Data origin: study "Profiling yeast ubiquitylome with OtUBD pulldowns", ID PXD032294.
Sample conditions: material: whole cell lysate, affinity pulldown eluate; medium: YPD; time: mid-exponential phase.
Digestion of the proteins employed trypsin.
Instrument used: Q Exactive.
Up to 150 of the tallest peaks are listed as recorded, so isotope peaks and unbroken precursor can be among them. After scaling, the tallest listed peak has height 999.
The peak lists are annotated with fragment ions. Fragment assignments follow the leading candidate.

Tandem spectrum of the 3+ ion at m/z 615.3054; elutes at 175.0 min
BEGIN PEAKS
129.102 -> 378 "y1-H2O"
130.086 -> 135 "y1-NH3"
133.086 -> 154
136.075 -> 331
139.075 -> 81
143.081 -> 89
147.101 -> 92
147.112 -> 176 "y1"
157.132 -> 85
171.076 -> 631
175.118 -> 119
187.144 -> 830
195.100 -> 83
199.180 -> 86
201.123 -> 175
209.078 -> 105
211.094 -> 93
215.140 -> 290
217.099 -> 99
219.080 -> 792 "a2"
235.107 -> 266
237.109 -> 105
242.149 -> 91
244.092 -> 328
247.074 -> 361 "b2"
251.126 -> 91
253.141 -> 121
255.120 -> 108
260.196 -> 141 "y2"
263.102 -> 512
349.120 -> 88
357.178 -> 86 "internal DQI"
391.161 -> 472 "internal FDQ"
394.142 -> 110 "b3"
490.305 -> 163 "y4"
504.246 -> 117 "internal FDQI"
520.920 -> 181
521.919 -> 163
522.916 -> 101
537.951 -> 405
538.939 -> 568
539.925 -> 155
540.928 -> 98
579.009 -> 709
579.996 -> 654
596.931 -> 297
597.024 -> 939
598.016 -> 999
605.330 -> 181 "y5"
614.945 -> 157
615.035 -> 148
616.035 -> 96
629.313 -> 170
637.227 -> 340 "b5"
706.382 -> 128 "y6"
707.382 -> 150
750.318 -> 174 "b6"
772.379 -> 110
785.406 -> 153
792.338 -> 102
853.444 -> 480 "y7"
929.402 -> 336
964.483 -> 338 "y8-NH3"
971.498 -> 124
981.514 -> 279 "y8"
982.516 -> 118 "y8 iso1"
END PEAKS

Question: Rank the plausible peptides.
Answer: DMFDQIIQFTDMVIK, almost certain, 99%

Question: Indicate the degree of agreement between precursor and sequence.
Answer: Theory gives m/z 615.3038; the error is then +2.6 ppm.

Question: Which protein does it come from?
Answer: Importin subunit beta-3 (PSE1, P32337), residues 259 to 273.

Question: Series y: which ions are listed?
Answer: y1, y2, y4, y5, y6, y7 and y8.

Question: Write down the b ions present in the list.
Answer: b2, b3, b5 and b6.